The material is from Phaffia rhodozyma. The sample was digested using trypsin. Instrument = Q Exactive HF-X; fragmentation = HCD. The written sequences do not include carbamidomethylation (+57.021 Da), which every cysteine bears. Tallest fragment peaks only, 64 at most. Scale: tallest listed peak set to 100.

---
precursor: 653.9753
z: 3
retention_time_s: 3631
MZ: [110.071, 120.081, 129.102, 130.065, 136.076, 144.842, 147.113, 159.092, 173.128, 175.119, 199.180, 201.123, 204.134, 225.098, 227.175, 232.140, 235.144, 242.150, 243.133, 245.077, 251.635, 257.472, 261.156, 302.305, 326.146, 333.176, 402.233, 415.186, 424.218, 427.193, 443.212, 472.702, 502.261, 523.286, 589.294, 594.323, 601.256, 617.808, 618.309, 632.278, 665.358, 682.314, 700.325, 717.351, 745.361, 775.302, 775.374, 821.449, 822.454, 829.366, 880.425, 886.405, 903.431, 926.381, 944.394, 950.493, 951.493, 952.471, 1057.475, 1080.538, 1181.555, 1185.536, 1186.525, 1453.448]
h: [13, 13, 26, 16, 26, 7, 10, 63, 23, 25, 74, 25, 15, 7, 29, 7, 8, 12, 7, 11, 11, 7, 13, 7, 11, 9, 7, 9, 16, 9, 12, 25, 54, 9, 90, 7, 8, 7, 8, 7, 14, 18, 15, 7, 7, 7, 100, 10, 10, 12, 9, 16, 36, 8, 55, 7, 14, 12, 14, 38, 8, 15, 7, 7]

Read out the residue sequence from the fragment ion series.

Since the precursor at m/z 653.9753 has charge 3+, its neutral mass is 1958.904 Da.

Starting from water plus a proton (19.018), the y series reads from the C-terminus:
y1 175.119: +156.101 = R
y 502.261: +327.142 = a gap, left open
y 589.294: +87.033 = S
y 775.374: +186.080 = W
y 903.431: +128.057 = Q
Step from the final y ion to the whole peptide (MH+): 1056.48 = a gap, left open

b series, N-terminal residue first, counted from a proton (1.007):
b 326.146: +325.139 = a gap, left open
b 427.193: +101.047 = T
b 601.256: +174.063 = perhaps S + S
b 700.325: +99.069 = V
b 829.366: +129.041 = E
b 944.394: +115.028 = D
b 1057.475: +113.081 = L/I
b 1185.536: +128.061 = Q

Reading, N- to C-terminus: <gap 325.139>T<gap 174.063>VEDLQWS<gap 327.142>R (unresolved stretches are given as masses). L = Leu or Ile.

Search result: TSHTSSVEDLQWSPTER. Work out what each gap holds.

TSH weighs 325.139, for the gap of 325.139.
SS weighs 174.064, for the gap of 174.063.
PTE weighs 327.143, for the gap of 327.142.
The whole peptide comes to 1958.897 Da, against 1958.904 measured.

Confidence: high
Peak assignments: 110.071: Imm-H; 159.092: Imm-W; 175.119: y1; 225.098: internal SH; 242.150: internal LQ; 245.077: internal ED; 251.635: y4 2+; 326.146: b3; 415.186: b8 2+; 427.193: b4; 443.212: y7-H2O 2+; 472.702: b9 2+; 502.261: y4; 589.294: y5; 601.256: b6; 682.314: b7-H2O; 700.325: b7; 775.374: y6; 829.366: b8; 903.431: y7; 926.381: b9-H2O; 944.394: b9; 1057.475: b10; 1185.536: b11